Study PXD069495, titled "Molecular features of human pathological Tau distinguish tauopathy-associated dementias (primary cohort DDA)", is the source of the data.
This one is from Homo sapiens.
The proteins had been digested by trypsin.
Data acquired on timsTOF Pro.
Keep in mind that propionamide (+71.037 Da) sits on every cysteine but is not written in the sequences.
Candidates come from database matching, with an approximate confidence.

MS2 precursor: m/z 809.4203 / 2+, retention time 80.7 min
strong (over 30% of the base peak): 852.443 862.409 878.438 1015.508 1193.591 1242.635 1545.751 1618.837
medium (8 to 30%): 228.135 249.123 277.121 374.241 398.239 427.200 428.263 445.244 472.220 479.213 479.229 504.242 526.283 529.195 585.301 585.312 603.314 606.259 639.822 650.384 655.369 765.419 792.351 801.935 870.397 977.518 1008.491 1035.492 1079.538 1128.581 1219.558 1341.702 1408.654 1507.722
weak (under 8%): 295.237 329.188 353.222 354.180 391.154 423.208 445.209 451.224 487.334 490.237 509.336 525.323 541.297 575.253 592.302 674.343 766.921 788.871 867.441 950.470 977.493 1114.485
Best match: EFVNLYSDYILNK
Estimated confidence: 99%
PTMs: none
Bonds covered: 8 of 12
From protein: Ubiquitin-protein ligase E3A (UBE3A, Q05086)
Residues: 712-724
Species: Homo sapiens
Measured neutral mass: 1616.826 Da
Residues the ladder does not order: E1-F2, Y9-I10, L11-K13
What each peak is:
y7 852.443
y8 1015.508
y10 1242.635
a2 249.123
b5 603.314
y5 650.384
y9 1128.581
y6 765.419
y11 1341.702
b2 277.121
b4-18 472.220
internal YSDY 529.195
y3 374.241
b5-18 585.301
internal LYSD 479.213
b9-17 1114.485
b4 490.237